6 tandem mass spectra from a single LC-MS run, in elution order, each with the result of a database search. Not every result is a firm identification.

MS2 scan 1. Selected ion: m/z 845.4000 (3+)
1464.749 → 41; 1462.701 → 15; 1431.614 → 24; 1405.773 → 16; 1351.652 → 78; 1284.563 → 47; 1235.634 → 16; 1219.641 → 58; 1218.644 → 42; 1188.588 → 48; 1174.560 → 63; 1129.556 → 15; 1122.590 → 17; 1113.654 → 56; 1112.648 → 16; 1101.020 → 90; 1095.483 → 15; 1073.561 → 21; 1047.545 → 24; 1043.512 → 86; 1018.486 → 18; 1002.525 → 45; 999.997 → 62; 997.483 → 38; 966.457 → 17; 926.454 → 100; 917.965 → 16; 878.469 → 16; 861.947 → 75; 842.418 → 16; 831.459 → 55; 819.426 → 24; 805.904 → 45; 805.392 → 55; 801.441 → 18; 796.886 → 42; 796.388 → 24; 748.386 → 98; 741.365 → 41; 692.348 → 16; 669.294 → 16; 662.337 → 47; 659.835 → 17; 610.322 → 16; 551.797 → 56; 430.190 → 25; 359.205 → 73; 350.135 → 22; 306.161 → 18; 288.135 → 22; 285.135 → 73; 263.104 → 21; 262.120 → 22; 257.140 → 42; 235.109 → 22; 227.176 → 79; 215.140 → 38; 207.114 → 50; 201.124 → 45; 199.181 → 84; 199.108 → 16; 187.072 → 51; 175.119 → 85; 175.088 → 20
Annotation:
175.119  y1+ +R
831.459  y7+
551.797  y9++ +RD
659.835  y11++ +TD
741.365  y12++ +Y
805.392  y13++ +Q
861.947  y14++ +I
926.454  y15++ +E
999.997  y16++ +F
1043.512  y17++ +S
1101.020  y18++ +D
1174.560  y19++ +F
187.072  b2+ +GE
796.388  y13-H2O++
796.886  y13-NH3++
350.135  int(FDS)
Match: GEFDSFEIQYTDRDGQLQMVR
Probability: 0.99
Mass error: +9.4 ppm
Protein: Tenascin-X (TNXB, P22105)

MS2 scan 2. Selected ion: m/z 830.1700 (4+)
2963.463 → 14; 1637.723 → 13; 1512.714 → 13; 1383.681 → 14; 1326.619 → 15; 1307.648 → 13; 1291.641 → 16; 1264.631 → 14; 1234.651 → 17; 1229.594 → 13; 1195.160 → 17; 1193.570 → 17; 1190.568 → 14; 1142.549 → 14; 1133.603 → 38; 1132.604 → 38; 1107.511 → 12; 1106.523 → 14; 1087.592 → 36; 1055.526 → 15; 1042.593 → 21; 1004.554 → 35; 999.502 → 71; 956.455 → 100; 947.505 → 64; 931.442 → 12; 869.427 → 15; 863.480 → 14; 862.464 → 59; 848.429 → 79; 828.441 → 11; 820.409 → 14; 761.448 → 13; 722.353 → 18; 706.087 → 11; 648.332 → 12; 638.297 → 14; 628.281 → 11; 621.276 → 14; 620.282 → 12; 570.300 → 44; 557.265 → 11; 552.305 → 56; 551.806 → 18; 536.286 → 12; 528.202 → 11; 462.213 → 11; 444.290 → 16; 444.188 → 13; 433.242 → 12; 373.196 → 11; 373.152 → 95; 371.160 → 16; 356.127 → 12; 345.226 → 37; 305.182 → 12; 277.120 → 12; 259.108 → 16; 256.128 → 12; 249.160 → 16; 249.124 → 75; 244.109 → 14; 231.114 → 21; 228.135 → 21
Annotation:
536.286  y4+
722.353  y6+ +AD
869.427  y7+ +F
956.455  y8+ +S
1055.526  y9+ +V
1142.549  y10+ +S
1229.594  y11+ +S
1326.619  y12+ +P
1383.681  y13+ +G
Match: SNSTARNVTWKLGSRLYGPSSVSFADDFVR
Probability: 0.90
Mass error: -2.4 ppm
Protein: Serpin H1 (SERPINH1, P50454)

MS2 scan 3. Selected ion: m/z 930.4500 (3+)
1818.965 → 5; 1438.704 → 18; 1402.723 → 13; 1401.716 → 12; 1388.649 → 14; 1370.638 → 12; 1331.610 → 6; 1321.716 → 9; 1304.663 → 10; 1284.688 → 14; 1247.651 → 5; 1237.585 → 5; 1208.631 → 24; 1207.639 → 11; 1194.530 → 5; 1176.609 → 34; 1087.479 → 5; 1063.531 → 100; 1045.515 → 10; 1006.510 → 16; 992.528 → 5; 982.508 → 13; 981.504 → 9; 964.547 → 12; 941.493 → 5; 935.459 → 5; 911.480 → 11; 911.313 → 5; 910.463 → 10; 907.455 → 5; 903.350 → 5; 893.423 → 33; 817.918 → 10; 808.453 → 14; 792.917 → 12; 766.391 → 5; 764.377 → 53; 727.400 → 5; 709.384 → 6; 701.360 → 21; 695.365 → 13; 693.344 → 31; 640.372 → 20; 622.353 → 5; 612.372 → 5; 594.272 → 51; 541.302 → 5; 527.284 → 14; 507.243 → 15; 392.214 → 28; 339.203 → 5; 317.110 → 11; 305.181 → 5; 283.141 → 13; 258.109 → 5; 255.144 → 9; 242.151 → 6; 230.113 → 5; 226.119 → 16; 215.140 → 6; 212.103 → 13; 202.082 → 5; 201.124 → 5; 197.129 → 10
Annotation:
305.181  y3+ +GTK
392.214  y4+ +S
507.243  y5+ +D
594.272  y6+ +S
693.344  y7+ +V
764.377  y8+ +A
893.423  y9+ +E
1006.510  y10+ +L
1063.531  y11+ +G
1176.609  y12+ +L
1247.651  y13+ +A
1304.663  y14+ +G
1401.716  y15+ +P
701.360  y15++
1045.515  y11-H2O+
201.124  int(LS)
212.103  int(GPG)
226.119  int(AGP)
242.151  int(AGL)
258.109  int(EAG)
283.141  int(AGPG)
339.203  int(PGAL)
1402.723  y15+ 13C
Match: (ac)-GEAGLLSVDC(cam)SEAGPGALGLEAVSDSGTK
Probability: 0.90
Mass error: +7.5 ppm
Protein: Filamin-B (FLNB, O75369)

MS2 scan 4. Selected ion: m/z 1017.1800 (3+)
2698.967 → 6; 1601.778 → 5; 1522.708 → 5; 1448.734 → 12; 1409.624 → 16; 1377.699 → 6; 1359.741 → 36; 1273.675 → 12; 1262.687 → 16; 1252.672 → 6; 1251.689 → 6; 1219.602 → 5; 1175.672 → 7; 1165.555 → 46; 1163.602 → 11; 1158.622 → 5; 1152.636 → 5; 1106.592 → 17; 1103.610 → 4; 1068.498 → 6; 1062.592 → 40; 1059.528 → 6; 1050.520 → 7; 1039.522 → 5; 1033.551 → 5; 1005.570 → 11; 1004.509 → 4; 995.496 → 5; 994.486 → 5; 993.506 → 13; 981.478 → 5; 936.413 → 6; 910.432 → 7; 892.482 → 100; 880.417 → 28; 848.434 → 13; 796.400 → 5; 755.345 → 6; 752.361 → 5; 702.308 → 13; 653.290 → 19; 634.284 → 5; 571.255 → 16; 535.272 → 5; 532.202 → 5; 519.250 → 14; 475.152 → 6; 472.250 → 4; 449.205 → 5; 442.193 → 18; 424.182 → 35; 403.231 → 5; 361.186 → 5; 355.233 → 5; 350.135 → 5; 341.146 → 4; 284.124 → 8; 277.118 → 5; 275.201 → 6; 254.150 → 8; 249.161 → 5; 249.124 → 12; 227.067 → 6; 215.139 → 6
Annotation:
519.250  y4+
634.284  y5+ +D
910.432  y7+ +YL
981.478  y8+ +A
1068.498  y9+ +S
1165.555  y10+ +P
1409.624  y12+ +DE
1522.708  y13+ +I
1251.689  b12+
Match: (ac)-ALALC(cam)LGKPADVYLIDEPSAYLDSEQR
Probability: 0.90
Mass error: +2.2 ppm
Protein: ATP-binding cassette sub-family E member 1 (ABCE1, P61221)

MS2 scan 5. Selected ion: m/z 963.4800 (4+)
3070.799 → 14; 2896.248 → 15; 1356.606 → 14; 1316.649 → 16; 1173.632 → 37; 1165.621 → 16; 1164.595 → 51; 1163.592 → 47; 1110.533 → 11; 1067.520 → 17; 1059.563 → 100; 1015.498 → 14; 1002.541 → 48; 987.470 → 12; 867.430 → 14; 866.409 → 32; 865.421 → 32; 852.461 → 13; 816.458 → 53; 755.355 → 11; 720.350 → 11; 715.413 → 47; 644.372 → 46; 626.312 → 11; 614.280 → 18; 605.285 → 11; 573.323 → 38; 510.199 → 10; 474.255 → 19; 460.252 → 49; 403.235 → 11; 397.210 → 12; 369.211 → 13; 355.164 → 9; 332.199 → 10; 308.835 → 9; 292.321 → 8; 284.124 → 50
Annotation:
403.235  y3+ +LDR
460.252  y4+ +G
644.372  y6+ +AL
715.413  y7+ +A
816.458  y8+ +T
1002.541  y9+ +W
1059.563  y10+ +G
284.124  int(AN(deam)P)
Match: YKVVARREGDVAAC(cam)YAN(deam)PSLAQEELGWTAALGLDR
Probability: 0.30
Other contenders: YKVVARREGDVAAC(cam)YANPSLAQ(deam)EELGWTAALGLDR 0.15; YKVVARREGDVAAC(cam)YANPSLAQEELGWTAALGLDR selected as M+1 0.10

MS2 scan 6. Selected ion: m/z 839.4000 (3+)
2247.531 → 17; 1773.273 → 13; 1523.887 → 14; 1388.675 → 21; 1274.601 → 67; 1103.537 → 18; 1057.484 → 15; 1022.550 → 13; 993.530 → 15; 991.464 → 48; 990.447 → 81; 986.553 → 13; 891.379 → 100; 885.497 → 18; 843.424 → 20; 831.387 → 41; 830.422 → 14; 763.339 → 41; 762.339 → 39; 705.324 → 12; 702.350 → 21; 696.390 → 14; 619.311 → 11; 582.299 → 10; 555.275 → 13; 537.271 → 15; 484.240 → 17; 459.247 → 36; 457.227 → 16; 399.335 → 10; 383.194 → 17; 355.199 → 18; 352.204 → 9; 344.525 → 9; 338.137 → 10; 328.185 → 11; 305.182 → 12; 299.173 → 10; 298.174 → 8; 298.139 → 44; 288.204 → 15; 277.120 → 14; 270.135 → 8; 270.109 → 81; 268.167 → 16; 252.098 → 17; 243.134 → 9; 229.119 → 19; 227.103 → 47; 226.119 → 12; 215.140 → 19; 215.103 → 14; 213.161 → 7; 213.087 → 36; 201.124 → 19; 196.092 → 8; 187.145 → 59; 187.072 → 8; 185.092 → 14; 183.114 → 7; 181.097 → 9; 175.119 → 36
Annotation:
175.119  y1+ +R
459.247  y3+ +FH
705.324  y5+ +MD
762.339  y6+ +G
891.379  y7+ +E
990.447  y8+ +V
1103.537  y9+ +L
1274.601  y11+ +GN
213.087  b2+ +DP
270.109  b3+ +G
383.194  b4+ +L
484.240  b5+ +T
555.275  b6+ +A
702.350  b7+ +F
831.387  b8+ +E
1057.484  b10+ +PE
252.098  b3-H2O+
537.271  b6-H2O+
185.092  a2+
355.199  a4+
187.072  int(EG)
187.145  int(LT-CO)
201.124  int(VE-CO)
213.161  int(LV)
215.140  int(LT)
227.103  int(EP)
229.119  int(VE)
268.167  int(PGL)
277.120  int(FE)
298.139  int(PEA)
763.339  y6+ 13C
Match: DPGLTAFEPEALGNLVEGMDFHR selected as M+1
Probability: 0.70
Other contenders: DPGLTAFEPEALGN(deam)LVEGMDFHR 0.20
A deamidated peptide is hard to tell from a heavier isotope of the unmodified one.
Protein: Calcium/calmodulin-dependent protein kinase type II subunit delta (CAMK2D, Q13557)

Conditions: This sample is of Homo sapiens origin. The sample: material: colon mucosa biopsy (sigmoid); clinical group: healthy control; method: nanoLC C18, Q Exactive Plus, positive DDA, label-free. The data were collected using HCD fragmentation.